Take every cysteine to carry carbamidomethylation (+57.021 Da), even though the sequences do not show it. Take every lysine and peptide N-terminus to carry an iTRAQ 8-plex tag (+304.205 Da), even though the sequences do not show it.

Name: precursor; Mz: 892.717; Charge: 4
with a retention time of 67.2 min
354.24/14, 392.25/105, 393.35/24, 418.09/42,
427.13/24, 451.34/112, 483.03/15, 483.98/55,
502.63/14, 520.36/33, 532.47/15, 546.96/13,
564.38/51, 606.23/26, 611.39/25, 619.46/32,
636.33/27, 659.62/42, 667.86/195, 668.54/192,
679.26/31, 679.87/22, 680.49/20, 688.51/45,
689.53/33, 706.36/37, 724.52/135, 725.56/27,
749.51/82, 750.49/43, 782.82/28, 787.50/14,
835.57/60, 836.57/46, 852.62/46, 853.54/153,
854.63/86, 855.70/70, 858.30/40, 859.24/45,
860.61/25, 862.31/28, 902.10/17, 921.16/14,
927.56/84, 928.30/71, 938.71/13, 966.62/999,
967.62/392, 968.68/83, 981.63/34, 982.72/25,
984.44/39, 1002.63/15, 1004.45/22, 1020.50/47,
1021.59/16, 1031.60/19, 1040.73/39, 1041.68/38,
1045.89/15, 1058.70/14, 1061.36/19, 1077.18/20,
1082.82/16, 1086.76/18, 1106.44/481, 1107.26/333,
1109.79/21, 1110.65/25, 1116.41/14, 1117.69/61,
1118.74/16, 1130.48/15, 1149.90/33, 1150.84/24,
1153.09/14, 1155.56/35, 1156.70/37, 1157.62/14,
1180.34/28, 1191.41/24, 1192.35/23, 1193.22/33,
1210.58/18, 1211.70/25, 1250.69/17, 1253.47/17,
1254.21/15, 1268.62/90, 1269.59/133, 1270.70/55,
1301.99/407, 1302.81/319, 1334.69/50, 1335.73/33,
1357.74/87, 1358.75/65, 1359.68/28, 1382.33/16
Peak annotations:
392.25: b1
393.35: b1 isotope
451.34: y1
520.36: b3
564.38: y2
667.86: y8++
688.51: b5-H2O
724.52: y3
725.56: y3 isotope
852.62: y4
853.54: b6
854.63: b6 isotope
927.56: y13++
966.62: b7
967.62: b7 isotope
981.63: y5
982.72: y5 isotope
1106.44: y16++
1117.69: b18++
1301.99: y19++
1334.69: y8
1335.73: y8 isotope
1357.74: b10
Potential peptides:
- SGAVSFIPFM(ox)PFISGFDLPQQEQCLK (99%)
Modified residues: oxidation on M10; Theoretical neutral mass: 3566.8403 Da; Bond coverage: 12 of 25; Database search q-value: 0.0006; Source protein: Ifi47 protein (Ifi47, Q6NYB8); Protein positions: 294-319; Observed mass: 3566.839 Da; Stretches of unproven order: G2-A3, V4-F6, P8-M10, P11-I13, S14-L18, P19-Q21

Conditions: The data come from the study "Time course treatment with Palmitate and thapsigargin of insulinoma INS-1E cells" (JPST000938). The sample under study is from Rattus rattus. The enzyme used for digestion was trypsin. MS2 spectra: CID, acquired on LTQ Orbitrap Velos. Fragment m/z values are accurate only to about 0.5.